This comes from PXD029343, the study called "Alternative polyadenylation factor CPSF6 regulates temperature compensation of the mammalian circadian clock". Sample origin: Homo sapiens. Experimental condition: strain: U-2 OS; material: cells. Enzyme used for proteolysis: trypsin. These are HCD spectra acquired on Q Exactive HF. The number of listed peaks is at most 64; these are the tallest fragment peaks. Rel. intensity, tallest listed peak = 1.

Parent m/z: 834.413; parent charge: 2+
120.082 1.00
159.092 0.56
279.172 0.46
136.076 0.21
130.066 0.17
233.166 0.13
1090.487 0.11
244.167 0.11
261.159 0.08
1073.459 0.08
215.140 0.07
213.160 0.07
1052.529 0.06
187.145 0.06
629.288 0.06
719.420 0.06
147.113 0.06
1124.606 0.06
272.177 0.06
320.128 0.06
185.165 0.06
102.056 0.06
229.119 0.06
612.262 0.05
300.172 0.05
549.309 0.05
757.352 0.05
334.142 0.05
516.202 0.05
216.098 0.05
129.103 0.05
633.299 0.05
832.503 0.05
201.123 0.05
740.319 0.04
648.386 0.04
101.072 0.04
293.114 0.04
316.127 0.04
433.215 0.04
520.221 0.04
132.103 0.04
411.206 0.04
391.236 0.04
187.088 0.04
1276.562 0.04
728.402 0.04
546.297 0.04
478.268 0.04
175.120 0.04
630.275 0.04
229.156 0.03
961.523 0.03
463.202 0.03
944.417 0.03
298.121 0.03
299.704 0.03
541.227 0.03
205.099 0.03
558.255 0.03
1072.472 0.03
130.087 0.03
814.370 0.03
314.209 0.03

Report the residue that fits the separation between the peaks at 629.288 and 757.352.
The interval measures 128.064 and matches glutamine (Q), residue mass 128.059.

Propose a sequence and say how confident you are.
LDSQNAQGFEWLFL
Confidence: secure, 99%

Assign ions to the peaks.
120.082 imm(F), 159.092 imm(W), 279.172 y2, 1090.487 b10, 261.159 y2-H2O, 1073.459 b10-NH3, 629.288 b6, 272.177 int. WL-CO, 102.056 imm(E), 229.119 b2, 612.262 b6-NH3, 300.172 int. WL, 757.352 b7, 334.142 int. GFE, 216.098 int. SQ, 201.123 a2, 740.319 b7-NH3, 101.072 imm(Q), 520.221 int. GFEW, 132.103 y1, 1276.562 b11, 463.202 int. FEW, 944.417 b9-NH3, 541.227 b5-NH3, 205.099 int. GF, 558.255 b5, 1072.472 b10-H2O, 814.370 b8

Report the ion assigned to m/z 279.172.
At m/z 279.172 the ion is y2, which denotes the last 2 residues (FL), charge 1+.

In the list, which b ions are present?
b2, b5, b6, b7, b8, b10 and b11.